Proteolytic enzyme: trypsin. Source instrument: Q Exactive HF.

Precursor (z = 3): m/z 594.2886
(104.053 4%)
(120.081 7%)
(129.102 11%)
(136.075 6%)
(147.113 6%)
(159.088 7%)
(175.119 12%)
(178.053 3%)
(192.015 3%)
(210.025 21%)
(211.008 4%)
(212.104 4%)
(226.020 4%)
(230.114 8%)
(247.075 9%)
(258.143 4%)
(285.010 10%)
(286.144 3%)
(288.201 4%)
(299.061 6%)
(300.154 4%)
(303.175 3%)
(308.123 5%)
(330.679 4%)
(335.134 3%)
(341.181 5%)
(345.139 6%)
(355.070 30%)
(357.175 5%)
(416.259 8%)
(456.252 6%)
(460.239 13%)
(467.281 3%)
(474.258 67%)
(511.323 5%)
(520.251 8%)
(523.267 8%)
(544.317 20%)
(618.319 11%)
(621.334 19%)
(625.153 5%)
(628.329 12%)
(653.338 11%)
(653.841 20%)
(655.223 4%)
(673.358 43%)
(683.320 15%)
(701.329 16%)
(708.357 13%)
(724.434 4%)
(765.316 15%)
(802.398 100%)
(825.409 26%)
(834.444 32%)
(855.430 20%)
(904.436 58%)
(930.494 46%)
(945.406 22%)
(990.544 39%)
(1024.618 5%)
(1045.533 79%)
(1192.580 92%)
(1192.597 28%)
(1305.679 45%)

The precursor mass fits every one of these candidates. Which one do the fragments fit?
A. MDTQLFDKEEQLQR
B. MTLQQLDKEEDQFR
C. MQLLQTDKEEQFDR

A (MDTQLFDKEEQLQR).

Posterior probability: 99%
Matched peaks: 802.398 y6, 1045.533 y8, 930.494 y7, 1305.679 y10, 673.358 y5, 1192.597 y9, 825.409 y13^2, 544.317 y4, 708.357 y11-18^2, 175.119 y1, 653.338 y10^2, 247.075 b2, 523.267 y8^2, 230.114 internal-TQ, 416.259 y3, 120.081 F immonium, 345.139 internal-DTQ, 104.053 M immonium, 212.104 internal-TQ-18, 258.143 internal-KE, 303.175 y2